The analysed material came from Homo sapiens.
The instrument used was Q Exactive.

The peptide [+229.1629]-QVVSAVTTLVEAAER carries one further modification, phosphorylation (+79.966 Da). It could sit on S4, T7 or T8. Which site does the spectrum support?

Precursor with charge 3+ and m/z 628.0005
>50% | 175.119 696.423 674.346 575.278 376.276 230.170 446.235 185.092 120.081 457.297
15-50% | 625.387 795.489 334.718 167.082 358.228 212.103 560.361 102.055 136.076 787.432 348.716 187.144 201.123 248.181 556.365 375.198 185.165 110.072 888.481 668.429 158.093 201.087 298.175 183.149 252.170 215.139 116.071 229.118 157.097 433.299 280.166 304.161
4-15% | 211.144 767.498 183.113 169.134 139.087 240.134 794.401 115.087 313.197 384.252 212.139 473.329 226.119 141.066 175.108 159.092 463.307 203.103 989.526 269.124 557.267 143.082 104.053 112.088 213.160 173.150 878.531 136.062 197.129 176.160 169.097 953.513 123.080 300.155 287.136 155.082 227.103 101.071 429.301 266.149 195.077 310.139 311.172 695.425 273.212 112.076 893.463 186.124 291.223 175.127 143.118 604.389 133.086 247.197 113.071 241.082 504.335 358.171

It sits on S4: [+229.1629]-QVVS[+79.9663]AVTTLVEAAER. Looking at b5 at 794.401, b6 at 893.463 and y9 at 989.526, the match is with S4, not with T7. Placement on S4 fits b5 at 794.401, y8 at 888.481 and y9 at 989.526; placement on T8 does not.

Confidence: very strong, 99%
Matched peaks: 175.119 y1, 304.161 y2, 375.198 y3, 446.235 y4, 575.278 y5, 674.346 y6, 787.432 y7, 888.481 y8, 989.526 y9, 358.228 b1, 457.297 b2, 556.365 b3, 794.401 b5, 893.463 b6, 158.093 y1-NH3, 287.136 y2-NH3, 358.171 y3-NH3, 557.267 y5-H2O, 625.387 b4-H3PO4, 696.423 b5-H3PO4, 795.489 b6-H3PO4, 429.301 a2, 300.155 internal VEA, 101.071 Imm-Q, 102.055 Imm-E, 112.088 Imm-R-NH3, 230.170 tag ion